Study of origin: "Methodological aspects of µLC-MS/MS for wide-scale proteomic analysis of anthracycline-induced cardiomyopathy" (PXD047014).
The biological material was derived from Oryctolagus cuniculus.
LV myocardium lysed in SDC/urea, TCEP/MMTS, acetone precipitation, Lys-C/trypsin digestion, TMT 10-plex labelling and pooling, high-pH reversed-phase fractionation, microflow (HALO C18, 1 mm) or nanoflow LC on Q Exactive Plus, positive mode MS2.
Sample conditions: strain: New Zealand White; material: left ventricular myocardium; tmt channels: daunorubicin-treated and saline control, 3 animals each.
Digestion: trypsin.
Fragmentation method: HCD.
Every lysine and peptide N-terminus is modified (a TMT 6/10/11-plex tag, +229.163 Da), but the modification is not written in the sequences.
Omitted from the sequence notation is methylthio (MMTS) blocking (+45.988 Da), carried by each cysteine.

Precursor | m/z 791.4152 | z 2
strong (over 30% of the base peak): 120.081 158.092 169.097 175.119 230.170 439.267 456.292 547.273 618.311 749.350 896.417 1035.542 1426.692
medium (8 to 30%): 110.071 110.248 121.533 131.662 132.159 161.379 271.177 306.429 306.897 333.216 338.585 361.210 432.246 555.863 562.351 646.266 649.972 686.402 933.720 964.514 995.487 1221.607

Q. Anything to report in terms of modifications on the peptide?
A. No modifications to list.

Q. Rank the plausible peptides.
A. {"MADAMFVMPALR": "99%"}

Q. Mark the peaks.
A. 175.119 [y1]; 456.292 [y4]; 686.402 [y6]; 964.514 [y8]; 1035.542 [y9]; 1221.607 [y11]; 361.210 [b1]; 432.246 [b2]; 547.273 [b3]; 618.311 [b4]; 749.350 [b5]; 896.417 [b6]; 995.487 [b7]; 158.092 [y1-NH3]; 271.177 [y2-NH3]; 439.267 [y4-NH3]; 333.216 [a1]; 169.097 [int PA]; 120.081 [F immonium]; 230.170 [whole tag]